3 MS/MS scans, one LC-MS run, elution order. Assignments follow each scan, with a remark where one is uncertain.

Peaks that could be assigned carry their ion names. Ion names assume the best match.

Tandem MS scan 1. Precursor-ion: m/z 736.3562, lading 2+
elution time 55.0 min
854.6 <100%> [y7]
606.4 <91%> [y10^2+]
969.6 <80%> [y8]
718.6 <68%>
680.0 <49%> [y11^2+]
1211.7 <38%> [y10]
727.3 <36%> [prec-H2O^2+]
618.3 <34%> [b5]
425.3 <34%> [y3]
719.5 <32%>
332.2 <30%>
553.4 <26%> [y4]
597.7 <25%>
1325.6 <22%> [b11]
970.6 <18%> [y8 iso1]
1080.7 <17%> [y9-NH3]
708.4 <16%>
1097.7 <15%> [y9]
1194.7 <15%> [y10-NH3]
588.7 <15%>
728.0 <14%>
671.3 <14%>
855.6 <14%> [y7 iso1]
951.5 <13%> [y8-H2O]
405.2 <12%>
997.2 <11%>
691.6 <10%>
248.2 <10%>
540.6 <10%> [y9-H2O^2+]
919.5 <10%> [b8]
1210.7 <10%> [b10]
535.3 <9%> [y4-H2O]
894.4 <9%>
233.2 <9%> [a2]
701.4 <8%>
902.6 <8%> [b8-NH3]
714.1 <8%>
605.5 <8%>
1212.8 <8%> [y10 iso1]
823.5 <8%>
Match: LFNQN[Deamidated]DSVKYDK 0.98
Monoisotopic mass: 1470.6991 Da
Cleavages seen: 9 of 11
Taxon: Staphylococcus aureus

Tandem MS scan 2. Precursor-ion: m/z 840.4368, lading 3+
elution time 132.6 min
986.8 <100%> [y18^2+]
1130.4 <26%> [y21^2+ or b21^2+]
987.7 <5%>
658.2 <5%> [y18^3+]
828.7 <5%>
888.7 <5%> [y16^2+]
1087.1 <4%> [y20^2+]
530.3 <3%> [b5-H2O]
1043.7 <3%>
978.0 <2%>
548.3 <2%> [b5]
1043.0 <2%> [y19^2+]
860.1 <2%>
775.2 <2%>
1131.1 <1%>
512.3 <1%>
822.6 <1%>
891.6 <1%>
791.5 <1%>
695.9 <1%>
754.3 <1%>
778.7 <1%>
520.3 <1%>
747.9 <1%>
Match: FLSSLPVGGIGLDFVH[Carbamidomethyl]DNGYNLK 0.30

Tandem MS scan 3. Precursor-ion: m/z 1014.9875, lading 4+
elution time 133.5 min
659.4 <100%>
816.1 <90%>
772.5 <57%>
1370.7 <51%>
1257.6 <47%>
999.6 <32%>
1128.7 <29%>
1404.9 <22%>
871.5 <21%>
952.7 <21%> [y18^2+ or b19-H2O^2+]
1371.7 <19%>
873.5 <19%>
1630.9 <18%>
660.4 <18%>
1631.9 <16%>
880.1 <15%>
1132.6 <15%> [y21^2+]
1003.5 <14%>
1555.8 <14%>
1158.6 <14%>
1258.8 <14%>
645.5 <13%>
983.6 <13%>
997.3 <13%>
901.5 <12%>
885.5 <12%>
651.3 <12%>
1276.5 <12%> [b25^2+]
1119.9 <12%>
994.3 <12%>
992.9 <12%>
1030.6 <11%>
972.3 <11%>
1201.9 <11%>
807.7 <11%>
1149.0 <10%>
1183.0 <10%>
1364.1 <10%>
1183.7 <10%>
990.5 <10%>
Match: ESNGQVNAYNPSGASGLFQTMPGWGPTNTVDQQINAAVK[Label:13C(6)15N(2)] 0.55 / DEGGRHTPFFSNYRPQFYFRTTDVTGVVHLPEGTE 0.15
Different peptides fit this precursor.

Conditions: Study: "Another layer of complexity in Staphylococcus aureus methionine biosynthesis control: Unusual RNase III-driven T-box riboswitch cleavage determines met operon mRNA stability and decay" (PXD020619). The biological material was derived from Staphylococcus aureus subsp. aureus str. Newman. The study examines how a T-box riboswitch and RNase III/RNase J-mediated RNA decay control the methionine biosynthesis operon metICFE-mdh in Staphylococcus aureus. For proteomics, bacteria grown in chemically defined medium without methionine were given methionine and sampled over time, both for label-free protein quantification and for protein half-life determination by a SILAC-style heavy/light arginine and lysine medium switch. The sample was digested using trypsin. Fragmentation was carried out by CID. Fragment masses are of low resolution, good to about 0.5 m/z.